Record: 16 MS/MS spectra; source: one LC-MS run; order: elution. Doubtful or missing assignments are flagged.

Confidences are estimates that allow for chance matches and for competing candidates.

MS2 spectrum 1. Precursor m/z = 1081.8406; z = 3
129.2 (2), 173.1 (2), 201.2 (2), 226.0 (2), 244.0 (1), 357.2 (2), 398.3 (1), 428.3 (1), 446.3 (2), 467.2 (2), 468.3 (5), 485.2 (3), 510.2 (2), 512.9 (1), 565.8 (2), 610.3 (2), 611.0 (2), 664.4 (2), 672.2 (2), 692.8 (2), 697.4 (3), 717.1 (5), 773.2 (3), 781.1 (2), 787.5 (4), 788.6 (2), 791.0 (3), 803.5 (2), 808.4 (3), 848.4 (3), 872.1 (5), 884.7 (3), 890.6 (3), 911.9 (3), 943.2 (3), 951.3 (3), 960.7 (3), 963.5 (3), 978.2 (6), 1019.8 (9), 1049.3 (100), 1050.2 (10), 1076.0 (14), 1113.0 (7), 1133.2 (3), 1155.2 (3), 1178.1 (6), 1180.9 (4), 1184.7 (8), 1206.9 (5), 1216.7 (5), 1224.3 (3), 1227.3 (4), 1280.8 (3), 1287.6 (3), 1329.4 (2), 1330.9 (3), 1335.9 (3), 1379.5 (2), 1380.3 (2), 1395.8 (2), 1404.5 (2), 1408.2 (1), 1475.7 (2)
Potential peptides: unidentified
Observed mass: 3242.500 Da

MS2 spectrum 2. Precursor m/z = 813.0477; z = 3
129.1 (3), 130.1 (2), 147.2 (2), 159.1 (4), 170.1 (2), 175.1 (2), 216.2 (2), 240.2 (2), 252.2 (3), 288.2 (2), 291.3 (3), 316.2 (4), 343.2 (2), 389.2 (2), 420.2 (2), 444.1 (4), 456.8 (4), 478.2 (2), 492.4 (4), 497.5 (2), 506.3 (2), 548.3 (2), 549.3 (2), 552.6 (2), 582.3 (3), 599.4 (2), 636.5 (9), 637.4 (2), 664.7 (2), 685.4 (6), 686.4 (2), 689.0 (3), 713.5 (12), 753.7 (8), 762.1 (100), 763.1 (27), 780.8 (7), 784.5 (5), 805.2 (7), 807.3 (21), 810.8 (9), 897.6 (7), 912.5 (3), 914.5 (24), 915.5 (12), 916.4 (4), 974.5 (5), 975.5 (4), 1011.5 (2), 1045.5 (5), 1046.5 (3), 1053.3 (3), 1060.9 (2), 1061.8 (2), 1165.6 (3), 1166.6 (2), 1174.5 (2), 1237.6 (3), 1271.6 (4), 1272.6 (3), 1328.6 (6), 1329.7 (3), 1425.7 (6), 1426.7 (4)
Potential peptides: none found
Observed mass: 2436.121 Da

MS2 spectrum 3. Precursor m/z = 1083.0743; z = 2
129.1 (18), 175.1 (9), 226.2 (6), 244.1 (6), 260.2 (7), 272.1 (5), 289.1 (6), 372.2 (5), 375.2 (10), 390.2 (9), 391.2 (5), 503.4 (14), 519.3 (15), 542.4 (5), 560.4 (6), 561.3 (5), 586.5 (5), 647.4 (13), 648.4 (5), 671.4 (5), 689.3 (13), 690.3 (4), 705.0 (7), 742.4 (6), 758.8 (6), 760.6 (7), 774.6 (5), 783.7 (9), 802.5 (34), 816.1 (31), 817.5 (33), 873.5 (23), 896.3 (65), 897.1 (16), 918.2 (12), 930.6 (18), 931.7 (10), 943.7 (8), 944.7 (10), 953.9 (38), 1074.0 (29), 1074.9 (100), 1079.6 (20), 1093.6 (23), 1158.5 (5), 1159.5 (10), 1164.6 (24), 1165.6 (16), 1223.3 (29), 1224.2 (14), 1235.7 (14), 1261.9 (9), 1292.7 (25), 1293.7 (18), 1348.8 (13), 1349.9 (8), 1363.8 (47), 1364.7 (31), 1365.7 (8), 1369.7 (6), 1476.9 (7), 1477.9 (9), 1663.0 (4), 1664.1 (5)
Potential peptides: {"EPHMKHTLRFQLSGQSIR": 0.65}
Observed mass: 2164.134 Da
Peak annotations:
129.1 18 ?
175.1 9 y1
226.2 6 ?
244.1 6 ?
260.2 7 ?
272.1 5 ?
289.1 6 ?
372.2 5 ?
375.2 10 y3
390.2 9 ?
391.2 5 ?
503.4 14 y4
519.3 15 ?
542.4 5 y5-H2O
560.4 6 y5
561.3 5 ?
586.5 5 ?
647.4 13 y6
648.4 5 y6 isotope
671.4 5 ?
689.3 13 ?
690.3 4 ?
705.0 7 ?
742.4 6 ?
758.8 6 ?
760.6 7 ?
774.6 5 ?
783.7 9 ?
802.5 34 ?
816.1 31 ?
817.5 33 ?
873.5 23 ?
896.3 65 b15^2+
897.1 16 ?
918.2 12 ?
930.6 18 ?
931.7 10 ?
943.7 8 ?
944.7 10 ?
953.9 38 ?
1074.0 29 parent-H2O^2+
1074.9 100 parent-NH3^2+
1079.6 20 ?
1093.6 23 ?
1158.5 5 ?
1159.5 10 ?
1164.6 24 ?
1165.6 16 ?
1223.3 29 ?
1224.2 14 ?
1235.7 14 ?
1261.9 9 ?
1292.7 25 ?
1293.7 18 ?
1348.8 13 ?
1349.9 8 ?
1363.8 47 ?
1364.7 31 ?
1365.7 8 ?
1369.7 6 ?
1476.9 7 ?
1477.9 9 ?
1663.0 4 b14
1664.1 5 b14 isotope

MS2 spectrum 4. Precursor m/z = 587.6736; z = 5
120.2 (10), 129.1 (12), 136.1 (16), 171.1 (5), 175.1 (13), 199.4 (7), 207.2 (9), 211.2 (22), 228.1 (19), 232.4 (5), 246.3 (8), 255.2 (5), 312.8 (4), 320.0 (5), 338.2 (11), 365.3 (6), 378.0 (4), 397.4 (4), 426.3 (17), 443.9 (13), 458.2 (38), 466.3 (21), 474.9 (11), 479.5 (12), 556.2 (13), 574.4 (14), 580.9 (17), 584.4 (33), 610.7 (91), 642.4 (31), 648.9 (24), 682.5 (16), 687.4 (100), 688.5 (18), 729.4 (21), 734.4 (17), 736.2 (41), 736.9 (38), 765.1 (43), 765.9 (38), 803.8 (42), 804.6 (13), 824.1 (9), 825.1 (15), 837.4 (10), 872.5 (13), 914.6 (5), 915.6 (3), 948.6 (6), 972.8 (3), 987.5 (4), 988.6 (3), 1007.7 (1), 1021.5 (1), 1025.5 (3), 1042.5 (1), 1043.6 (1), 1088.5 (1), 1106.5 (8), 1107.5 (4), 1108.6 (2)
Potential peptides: none found
Observed mass: 2933.332 Da

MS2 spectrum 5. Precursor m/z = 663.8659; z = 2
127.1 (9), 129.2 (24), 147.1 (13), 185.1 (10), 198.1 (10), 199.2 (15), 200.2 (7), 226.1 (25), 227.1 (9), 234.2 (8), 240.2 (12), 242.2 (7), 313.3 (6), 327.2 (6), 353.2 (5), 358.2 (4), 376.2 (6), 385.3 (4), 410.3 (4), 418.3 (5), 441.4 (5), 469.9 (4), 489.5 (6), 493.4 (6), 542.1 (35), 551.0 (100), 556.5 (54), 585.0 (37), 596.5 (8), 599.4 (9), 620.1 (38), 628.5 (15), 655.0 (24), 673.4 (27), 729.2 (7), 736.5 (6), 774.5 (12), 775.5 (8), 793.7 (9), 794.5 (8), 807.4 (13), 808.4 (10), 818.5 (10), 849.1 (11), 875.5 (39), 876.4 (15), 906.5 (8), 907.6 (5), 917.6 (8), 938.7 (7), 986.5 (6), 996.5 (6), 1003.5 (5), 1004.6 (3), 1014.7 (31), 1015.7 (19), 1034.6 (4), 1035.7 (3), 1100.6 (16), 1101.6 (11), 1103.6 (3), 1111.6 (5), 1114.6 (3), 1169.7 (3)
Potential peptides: {"LLPQTTPENVSK": 0.95}
Elemental formula: C58H99N15O20
Calculated monoisotopic mass: 1325.7191 Da
Precursor mass error: -1.4 ppm
Backbone bonds with an ion: 7 of 11
Protein's organism: Mus musculus
Observed mass: 1325.717 Da
Order not fixed by the main ion series: P7-V10
Peak annotations:
127.1 9 ?
129.2 24 y1-H2O
147.1 13 y1
185.1 10 ?
198.1 10 ?
199.2 15 a2
200.2 7 ?
226.1 25 ?
227.1 9 ?
234.2 8 y2
240.2 12 ?
242.2 7 ?
313.3 6 ?
327.2 6 ?
353.2 5 ?
358.2 4 ?
376.2 6 ?
385.3 4 ?
410.3 4 ?
418.3 5 ?
441.4 5 ?
469.9 4 ?
489.5 6 ?
493.4 6 ?
542.1 35 ?
551.0 100 y10^2+
556.5 54 ?
585.0 37 ?
596.5 8 ?
599.4 9 ?
620.1 38 ?
628.5 15 ?
655.0 24 parent-H2O^2+
673.4 27 y6
729.2 7 ?
736.5 6 ?
774.5 12 y7
775.5 8 ?
793.7 9 ?
794.5 8 ?
807.4 13 ?
808.4 10 ?
818.5 10 ?
849.1 11 ?
875.5 39 y8
876.4 15 y8 isotope
906.5 8 ?
907.6 5 ?
917.6 8 ?
938.7 7 ?
986.5 6 y9-NH3
996.5 6 ?
1003.5 5 y9
1004.6 3 y9 isotope
1014.7 31 ?
1015.7 19 ?
1034.6 4 ?
1035.7 3 ?
1100.6 16 y10
1101.6 11 y10 isotope
1103.6 3 ?
1111.6 5 ?
1114.6 3 ?
1169.7 3 ?

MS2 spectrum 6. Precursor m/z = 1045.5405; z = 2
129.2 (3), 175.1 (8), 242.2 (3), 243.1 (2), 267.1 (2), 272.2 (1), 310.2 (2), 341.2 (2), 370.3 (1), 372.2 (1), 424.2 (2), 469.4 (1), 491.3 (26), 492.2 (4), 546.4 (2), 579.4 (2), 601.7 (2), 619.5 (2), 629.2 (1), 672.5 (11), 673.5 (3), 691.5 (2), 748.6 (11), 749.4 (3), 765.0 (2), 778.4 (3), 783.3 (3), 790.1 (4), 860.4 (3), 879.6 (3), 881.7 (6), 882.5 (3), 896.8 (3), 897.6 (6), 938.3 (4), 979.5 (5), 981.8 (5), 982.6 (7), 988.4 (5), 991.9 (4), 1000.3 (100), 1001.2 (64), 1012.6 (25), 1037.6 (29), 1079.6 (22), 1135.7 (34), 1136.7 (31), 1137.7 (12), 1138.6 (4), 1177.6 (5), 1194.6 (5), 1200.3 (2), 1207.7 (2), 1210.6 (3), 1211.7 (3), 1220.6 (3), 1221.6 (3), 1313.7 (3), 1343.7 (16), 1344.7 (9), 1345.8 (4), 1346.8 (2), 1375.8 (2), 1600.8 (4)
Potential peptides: no reliable match
Observed mass: 2089.066 Da

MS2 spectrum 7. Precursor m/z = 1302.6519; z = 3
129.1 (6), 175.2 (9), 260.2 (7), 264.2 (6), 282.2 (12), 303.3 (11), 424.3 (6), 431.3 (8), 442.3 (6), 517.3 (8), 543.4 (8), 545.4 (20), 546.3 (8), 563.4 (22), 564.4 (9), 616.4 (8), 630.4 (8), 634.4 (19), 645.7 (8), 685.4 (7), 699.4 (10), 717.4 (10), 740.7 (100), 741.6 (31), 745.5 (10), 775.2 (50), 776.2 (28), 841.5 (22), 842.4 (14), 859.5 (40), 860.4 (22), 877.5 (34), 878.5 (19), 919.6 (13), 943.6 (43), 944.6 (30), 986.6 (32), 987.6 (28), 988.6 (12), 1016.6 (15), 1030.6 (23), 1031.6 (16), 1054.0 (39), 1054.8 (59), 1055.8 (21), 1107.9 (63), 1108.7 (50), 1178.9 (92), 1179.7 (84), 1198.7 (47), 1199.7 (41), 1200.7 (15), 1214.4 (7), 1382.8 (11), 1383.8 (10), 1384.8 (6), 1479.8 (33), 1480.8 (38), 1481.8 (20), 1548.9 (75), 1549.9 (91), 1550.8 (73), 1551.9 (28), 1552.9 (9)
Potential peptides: no reliable match
Observed mass: 3904.934 Da

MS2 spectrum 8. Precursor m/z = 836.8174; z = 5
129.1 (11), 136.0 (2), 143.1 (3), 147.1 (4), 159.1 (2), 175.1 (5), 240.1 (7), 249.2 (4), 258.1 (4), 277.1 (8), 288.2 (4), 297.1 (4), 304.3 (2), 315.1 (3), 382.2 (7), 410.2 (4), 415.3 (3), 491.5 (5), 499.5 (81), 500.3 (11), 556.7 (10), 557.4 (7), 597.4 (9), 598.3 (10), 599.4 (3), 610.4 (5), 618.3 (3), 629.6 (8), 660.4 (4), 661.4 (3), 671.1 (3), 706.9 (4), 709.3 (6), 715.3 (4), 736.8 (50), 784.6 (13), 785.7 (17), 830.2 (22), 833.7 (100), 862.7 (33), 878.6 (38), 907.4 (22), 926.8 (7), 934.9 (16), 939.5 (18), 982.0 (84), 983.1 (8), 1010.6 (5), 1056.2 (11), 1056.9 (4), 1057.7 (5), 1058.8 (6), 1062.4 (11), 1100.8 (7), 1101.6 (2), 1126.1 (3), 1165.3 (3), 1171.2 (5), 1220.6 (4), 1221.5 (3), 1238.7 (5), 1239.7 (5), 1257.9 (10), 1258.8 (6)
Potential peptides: unknown
Observed mass: 4179.051 Da

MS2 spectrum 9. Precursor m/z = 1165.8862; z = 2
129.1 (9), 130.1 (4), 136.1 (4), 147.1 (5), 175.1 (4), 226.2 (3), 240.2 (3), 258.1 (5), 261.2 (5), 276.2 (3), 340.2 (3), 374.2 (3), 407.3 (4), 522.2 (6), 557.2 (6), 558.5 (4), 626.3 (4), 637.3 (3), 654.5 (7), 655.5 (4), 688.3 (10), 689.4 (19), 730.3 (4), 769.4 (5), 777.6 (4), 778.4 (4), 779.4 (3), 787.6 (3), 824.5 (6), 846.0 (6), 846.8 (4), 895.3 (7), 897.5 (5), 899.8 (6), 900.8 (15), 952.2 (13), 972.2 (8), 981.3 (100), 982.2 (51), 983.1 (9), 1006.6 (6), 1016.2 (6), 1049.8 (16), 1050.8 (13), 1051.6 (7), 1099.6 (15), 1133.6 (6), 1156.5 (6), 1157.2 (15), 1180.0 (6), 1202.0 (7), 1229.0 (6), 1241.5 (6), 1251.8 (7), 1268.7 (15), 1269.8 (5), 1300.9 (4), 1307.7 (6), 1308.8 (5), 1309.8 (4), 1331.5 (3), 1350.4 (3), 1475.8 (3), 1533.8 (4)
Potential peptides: none found
Observed mass: 2329.758 Da

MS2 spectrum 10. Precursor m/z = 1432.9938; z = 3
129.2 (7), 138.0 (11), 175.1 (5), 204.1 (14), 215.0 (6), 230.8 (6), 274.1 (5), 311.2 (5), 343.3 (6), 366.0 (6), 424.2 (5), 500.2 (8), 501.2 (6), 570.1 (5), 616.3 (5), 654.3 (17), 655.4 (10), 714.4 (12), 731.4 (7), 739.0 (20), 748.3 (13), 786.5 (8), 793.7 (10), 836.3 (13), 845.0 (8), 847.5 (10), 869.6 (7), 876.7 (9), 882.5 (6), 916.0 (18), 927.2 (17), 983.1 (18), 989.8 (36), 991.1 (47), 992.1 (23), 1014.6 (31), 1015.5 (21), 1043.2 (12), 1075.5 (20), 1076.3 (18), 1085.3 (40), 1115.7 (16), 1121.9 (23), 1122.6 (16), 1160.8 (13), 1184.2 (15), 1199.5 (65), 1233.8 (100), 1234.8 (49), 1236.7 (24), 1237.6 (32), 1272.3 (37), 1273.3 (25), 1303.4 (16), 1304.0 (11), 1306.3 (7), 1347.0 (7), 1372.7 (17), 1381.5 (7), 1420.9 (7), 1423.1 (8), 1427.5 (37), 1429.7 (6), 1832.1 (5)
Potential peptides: unassigned
Observed mass: 4295.960 Da

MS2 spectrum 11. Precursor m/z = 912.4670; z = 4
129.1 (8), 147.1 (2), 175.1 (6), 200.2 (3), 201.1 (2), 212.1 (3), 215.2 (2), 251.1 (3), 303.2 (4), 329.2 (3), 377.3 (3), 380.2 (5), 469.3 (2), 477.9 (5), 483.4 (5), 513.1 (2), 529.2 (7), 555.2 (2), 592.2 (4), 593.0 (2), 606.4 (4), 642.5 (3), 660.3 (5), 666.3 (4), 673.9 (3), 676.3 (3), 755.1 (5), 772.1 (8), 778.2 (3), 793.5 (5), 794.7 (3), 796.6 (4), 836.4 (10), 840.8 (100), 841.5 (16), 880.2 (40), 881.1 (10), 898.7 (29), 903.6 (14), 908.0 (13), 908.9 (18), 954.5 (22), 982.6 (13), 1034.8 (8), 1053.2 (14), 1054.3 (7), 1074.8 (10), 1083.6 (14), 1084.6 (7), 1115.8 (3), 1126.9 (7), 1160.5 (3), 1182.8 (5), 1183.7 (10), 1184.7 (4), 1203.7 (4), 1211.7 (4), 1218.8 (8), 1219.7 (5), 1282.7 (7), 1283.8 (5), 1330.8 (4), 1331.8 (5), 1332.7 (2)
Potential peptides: {"[+42.0106]-MDPRPSRPAAGATQGVGLQGDFLAKEPQSLPEQR": 0.90}
Elemental formula: C156H252N48O51S
Calculated monoisotopic mass: 3645.8322 Da
Precursor mass error: +1.8 ppm
Backbone bonds with an ion: 8 of 33
Protein's organism: Mus musculus
Observed mass: 3645.839 Da
Order not fixed by the main ion series: M1-D21, F22-A24, P27-S29, P31-E32
Peak annotations:
129.1 8 ?
147.1 2 ?
175.1 6 y1
200.2 3 ?
201.1 2 ?
212.1 3 ?
215.2 2 ?
251.1 3 ?
303.2 4 y2
329.2 3 ?
377.3 3 ?
380.2 5 ?
469.3 2 ?
477.9 5 y8^2+
483.4 5 ?
513.1 2 ?
529.2 7 y4
555.2 2 ?
592.2 4 ?
593.0 2 ?
606.4 4 y10^2+
642.5 3 y5
660.3 5 ?
666.3 4 ?
673.9 3 ?
676.3 3 ?
755.1 5 ?
772.1 8 y13^2+
778.2 3 ?
793.5 5 ?
794.7 3 ?
796.6 4 ?
836.4 10 ?
840.8 100 ?
841.5 16 ?
880.2 40 ?
881.1 10 ?
898.7 29 b26^3+
903.6 14 ?
908.0 13 parent-H2O^4+
908.9 18 ?
954.5 22 y8
982.6 13 ?
1034.8 8 ?
1053.2 14 b21^2+
1054.3 7 ?
1074.8 10 ?
1083.6 14 y9
1084.6 7 y9 isotope
1115.8 3 ?
1126.9 7 ?
1160.5 3 ?
1182.8 5 ?
1183.7 10 ?
1184.7 4 ?
1203.7 4 ?
1211.7 4 y10
1218.8 8 b24^2+
1219.7 5 ?
1282.7 7 ?
1283.8 5 ?
1330.8 4 ?
1331.8 5 ?
1332.7 2 ?

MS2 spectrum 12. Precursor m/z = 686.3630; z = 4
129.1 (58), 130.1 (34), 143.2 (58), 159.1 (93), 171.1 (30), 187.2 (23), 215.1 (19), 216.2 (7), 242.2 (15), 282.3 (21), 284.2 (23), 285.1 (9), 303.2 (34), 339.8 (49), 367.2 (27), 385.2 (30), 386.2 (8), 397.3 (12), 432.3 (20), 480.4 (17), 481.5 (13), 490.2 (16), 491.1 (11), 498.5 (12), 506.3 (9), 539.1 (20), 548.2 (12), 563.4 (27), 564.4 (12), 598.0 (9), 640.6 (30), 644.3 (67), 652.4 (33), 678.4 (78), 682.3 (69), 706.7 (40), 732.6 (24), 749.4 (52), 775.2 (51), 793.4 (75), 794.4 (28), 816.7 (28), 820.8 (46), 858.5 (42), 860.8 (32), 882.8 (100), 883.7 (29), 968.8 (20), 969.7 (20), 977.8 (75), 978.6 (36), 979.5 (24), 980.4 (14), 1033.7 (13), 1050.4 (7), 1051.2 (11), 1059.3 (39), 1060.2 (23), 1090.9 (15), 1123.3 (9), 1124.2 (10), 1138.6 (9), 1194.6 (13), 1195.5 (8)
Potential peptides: no reliable match
Observed mass: 2741.423 Da

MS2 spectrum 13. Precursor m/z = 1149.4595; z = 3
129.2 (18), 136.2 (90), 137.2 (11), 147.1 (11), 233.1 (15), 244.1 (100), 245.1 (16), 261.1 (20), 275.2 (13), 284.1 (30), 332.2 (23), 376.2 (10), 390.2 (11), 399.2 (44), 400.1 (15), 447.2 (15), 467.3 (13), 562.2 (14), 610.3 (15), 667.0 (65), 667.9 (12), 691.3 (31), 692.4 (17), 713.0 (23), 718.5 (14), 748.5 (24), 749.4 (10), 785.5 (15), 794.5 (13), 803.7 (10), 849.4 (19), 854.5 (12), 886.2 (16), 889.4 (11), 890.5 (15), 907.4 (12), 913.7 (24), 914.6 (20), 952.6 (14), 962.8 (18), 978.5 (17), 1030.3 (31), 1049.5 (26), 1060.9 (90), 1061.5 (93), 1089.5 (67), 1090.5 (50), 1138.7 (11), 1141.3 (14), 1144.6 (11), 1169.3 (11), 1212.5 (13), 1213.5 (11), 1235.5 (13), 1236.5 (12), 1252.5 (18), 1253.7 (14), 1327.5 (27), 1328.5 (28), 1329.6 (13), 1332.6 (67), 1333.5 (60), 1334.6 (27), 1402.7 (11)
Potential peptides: unassigned
Observed mass: 3445.357 Da

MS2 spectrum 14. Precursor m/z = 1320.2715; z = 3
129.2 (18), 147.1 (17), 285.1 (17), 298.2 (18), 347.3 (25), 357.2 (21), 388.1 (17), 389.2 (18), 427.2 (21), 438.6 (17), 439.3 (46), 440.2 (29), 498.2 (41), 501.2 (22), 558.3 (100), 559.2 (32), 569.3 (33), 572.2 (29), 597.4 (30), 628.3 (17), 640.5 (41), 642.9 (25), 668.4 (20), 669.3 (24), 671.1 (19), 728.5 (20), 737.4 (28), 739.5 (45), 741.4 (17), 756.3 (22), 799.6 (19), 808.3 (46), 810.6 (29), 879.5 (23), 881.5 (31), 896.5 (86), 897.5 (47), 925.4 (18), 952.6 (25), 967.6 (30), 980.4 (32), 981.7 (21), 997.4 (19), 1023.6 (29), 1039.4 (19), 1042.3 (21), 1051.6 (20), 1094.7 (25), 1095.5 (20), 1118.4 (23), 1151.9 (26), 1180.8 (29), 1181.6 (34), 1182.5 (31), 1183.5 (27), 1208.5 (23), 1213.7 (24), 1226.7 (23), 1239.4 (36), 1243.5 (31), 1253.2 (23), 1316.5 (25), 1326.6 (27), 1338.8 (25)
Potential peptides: unidentified
Observed mass: 3957.793 Da

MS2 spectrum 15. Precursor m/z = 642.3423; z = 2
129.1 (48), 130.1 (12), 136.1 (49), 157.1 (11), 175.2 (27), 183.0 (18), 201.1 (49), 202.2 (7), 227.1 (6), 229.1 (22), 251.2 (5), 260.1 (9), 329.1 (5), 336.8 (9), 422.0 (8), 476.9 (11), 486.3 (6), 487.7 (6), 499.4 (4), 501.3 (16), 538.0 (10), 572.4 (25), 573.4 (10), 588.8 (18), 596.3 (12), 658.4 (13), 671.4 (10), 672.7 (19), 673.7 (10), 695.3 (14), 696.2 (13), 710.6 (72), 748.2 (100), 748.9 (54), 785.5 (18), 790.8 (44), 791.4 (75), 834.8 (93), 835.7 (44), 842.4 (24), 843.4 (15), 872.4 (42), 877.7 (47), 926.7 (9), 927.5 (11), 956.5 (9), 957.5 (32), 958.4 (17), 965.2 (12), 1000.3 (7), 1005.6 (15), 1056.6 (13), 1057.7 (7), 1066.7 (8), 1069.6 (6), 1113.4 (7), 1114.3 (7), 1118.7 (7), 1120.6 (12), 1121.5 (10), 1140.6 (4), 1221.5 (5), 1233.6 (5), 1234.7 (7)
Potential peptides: unassigned
Observed mass: 1282.670 Da

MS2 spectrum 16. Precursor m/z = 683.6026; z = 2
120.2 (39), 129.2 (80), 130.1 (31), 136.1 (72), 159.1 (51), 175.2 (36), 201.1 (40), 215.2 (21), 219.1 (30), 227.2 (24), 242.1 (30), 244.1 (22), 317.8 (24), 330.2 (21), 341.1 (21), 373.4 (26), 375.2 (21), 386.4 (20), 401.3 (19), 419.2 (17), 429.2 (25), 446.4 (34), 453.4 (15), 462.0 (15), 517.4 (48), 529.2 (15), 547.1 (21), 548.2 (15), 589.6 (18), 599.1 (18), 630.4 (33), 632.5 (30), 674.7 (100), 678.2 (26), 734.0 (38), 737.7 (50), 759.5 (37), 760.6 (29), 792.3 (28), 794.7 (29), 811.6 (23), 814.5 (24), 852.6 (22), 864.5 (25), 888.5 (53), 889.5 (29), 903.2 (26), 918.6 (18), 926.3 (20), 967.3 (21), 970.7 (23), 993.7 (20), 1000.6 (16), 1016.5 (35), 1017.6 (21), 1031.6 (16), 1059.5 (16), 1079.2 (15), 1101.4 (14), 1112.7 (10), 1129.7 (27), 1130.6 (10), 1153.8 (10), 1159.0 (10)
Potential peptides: no peptide assigned
Observed mass: 1365.191 Da

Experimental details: The specimen is from Mus musculus. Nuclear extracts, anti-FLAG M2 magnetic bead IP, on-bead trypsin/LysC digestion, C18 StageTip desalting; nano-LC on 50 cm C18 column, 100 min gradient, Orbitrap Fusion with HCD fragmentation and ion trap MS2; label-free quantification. Conditions of this sample: strain: TX1072 female embryonic stem cell line or derived clone; material: embryonic stem cell nuclear extract; extract: anti-FLAG immunoprecipitation, on-bead digest. The proteins underwent trypsin digestion. Measured on Orbitrap Fusion (HCD). Fragment m/z values are accurate only to about 0.5.